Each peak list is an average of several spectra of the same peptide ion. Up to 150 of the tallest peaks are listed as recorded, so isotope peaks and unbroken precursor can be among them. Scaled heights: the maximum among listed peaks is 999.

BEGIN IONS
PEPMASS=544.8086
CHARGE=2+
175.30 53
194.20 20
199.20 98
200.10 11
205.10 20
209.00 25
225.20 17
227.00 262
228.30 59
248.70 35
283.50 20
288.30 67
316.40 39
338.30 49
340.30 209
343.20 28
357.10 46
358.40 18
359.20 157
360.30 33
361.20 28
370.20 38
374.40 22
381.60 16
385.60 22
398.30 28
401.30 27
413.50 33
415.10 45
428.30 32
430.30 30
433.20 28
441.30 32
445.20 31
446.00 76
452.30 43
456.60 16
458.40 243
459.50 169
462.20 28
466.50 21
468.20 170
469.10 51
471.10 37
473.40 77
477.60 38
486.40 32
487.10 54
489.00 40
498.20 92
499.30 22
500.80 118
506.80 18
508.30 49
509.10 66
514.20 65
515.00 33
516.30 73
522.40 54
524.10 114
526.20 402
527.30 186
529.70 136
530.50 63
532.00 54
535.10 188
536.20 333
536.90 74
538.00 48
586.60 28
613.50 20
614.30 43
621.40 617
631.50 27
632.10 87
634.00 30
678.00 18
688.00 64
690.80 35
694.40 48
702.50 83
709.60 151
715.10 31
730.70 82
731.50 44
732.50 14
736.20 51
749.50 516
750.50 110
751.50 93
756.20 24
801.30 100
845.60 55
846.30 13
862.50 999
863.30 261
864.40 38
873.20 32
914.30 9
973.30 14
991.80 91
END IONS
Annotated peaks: y2 +LR = 288.30; y3 +A = 359.20; y4 +V = 458.40; y5 +Y = 621.40; y6 +Q = 749.50; y7 +L = 862.50; y8 +E = 991.80; b2 +PE = 227.00; b3 +L = 340.30; b4 +Q = 468.20; b7 +YVA = 801.30; y4-NH3 = 441.30; b2-H2O = 209.00; b5-NH3 = 614.30; a2 = 199.20; precursor-H2O^2+ = 536.20; y3 isotope = 360.30; b4 isotope = 469.10; y6 isotope = 750.50
ID: PELQYVALR
Match probability: 99%
Formula: C50H81N13O14

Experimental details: Sample: Rattus norvegicus. Method used for fragmentation: CID. Fragment masses are of low resolution, good to about 0.5 m/z.